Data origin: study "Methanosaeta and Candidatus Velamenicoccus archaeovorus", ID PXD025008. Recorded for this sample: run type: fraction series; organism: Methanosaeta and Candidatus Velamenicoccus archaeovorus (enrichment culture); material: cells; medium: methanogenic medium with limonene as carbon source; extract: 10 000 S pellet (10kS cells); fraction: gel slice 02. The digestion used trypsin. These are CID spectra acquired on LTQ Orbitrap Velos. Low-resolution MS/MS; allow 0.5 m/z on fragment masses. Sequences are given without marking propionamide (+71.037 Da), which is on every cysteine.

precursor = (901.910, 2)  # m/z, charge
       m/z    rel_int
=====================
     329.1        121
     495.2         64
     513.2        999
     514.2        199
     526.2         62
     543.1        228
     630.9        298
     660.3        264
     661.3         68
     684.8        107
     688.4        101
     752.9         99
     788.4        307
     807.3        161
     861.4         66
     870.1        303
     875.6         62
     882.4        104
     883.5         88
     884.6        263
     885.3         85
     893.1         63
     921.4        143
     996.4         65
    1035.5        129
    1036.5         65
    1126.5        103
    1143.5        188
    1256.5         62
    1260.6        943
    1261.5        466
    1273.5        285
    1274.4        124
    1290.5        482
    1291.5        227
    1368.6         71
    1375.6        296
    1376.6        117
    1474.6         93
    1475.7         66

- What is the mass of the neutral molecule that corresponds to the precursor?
  1801.805 Da, i.e. (m/z − 1.00728) × 2.

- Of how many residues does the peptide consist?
  It contains 16 residues.

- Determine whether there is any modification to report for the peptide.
  Yes, it bears oxidation on M11.

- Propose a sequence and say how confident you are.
  INAEDPQNNFM(+15.99)PSPGR - 0.99

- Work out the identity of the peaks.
  329.1 (y3) | 495.2 (y5-18) | 513.2 (y5) | 514.2 (y5 13C) | 526.2 (b5-17) | 543.1 (b5) | 630.9 (y11^2) | 660.3 (y6) | 661.3 (y6 13C) | 688.4 (y12^2) | 752.9 (y13^2) | 788.4 (y14^2) | 807.3 (y7) | 882.4 (b8) | 893.1 (prec-18^2) | 921.4 (y8) | 996.4 (b9) | 1035.5 (y9) | 1036.5 (y9 13C) | 1126.5 (b10-17) | 1143.5 (b10) | 1260.6 (y11) | 1261.5 (y11 13C) | 1273.5 (b11-17) | 1274.4 (b11-17 13C) | 1290.5 (b11) | 1291.5 (b11 13C) | 1375.6 (y12) | 1376.6 (y12 13C) | 1474.6 (b13) | 1475.7 (b13 13C)

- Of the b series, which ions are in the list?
  b5, b8, b9, b10, b11 and b13.

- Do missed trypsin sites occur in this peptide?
  Missed sites: 0.

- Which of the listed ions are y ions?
  y3, y5, y6, y7, y8, y9, y11, y12, y13 and y14.